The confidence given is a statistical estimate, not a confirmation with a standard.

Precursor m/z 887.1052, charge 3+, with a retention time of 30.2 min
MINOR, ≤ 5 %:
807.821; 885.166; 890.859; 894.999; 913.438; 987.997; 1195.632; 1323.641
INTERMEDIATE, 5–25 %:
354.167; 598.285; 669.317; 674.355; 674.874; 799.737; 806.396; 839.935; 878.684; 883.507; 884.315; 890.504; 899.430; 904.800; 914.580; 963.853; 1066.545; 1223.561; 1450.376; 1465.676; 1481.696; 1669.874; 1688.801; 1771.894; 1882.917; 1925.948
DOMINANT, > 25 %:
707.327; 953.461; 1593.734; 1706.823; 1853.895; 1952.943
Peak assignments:
m/z 707.327: y5
m/z 953.461: y7
m/z 1706.823: b14
m/z 1593.734: b13
m/z 1952.943: b16
m/z 1853.895: b15
m/z 1223.561: b10
m/z 1066.545: y8
m/z 1465.676: b12
m/z 806.396: y6
m/z 354.167: y5^2
m/z 1688.801: b14-H2O
m/z 1323.641: y10
Top hit: QRPGDFDYMLLEQLFVPQFC(+57.02)R
Certainty: 90%
Modified residues: carbamidomethylation on C20
Calculated mass: 2658.2723 Da
Error: +8.1 ppm
Bonds covered: 7 of 20
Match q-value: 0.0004
Protein match: Uncharacterized protein (P43SY_011761, A0AAD5LA21)
Observed mass: 2658.294 Da

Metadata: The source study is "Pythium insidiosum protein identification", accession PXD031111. The sample was obtained from Pythium sp. PV So7. The proteins underwent trypsin digestion. The spectra were recorded on Bruker Daltonics micrOTOF series.